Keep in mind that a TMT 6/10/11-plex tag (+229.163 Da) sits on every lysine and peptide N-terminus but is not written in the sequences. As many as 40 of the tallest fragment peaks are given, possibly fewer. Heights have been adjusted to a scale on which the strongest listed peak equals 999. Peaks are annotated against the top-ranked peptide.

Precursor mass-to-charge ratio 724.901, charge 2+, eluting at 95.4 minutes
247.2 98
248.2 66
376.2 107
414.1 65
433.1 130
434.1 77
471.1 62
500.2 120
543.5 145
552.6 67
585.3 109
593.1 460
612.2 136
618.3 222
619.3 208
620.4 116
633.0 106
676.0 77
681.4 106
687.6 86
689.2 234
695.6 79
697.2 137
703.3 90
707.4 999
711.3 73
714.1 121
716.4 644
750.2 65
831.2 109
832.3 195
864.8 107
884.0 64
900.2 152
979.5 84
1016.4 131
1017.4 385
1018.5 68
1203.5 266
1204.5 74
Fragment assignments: y2 +NN 247.2; y4 +SV 433.1; y6 +SI 633.0; y8 +PT 831.2; b3 +GIA 471.1; b4 +F 618.3; b8 1016.4; b5-18 697.2
Candidates, best first:
1) GIAFPTSISVNN (low)

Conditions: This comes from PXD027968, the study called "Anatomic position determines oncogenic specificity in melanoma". Derived from Homo sapiens. The protease used was trypsin. Fragmentation by CID; spectra measured on Orbitrap Fusion Lumos. Fragment m/z values are accurate only to about 0.5.